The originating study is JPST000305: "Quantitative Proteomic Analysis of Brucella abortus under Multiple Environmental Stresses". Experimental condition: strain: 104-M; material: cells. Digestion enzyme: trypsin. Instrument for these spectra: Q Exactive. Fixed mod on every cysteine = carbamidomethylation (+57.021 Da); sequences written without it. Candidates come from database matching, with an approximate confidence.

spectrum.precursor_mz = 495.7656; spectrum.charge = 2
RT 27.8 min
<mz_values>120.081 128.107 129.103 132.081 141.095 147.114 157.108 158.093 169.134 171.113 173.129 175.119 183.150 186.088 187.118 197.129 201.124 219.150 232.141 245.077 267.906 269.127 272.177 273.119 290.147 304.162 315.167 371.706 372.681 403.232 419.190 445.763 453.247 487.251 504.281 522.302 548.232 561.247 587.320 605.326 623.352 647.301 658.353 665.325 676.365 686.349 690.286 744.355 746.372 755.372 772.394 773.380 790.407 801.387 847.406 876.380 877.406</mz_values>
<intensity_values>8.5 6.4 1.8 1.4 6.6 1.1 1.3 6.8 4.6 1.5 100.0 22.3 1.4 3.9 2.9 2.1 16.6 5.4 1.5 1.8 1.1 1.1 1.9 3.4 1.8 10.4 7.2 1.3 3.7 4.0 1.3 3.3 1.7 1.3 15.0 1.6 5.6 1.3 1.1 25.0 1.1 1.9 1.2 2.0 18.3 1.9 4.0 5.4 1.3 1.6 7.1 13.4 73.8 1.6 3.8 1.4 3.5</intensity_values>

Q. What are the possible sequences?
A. SINATTLDR
Reliability: near certain, 99%

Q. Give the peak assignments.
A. 175.119 -> y1, 290.147 -> y2, 403.232 -> y3, 504.281 -> y4, 605.326 -> y5, 676.365 -> y6, 790.407 -> y7, 201.124 -> b2, 315.167 -> b3, 487.251 -> b5, 157.108 -> y1-18, 158.093 -> y1-17, 273.119 -> y2-17, 587.320 -> y5-18, 658.353 -> y6-18, 772.394 -> y7-18, 773.380 -> y7-17, 173.129 -> a2, 186.088 -> internal NA

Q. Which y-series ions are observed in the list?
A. y1, y2, y3, y4, y5, y6 and y7.

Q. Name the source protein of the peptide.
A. NLP/P60 family protein (BruAb1_2152, Q57A87), residues 2 to 10.

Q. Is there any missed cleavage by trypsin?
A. No missed cleavages.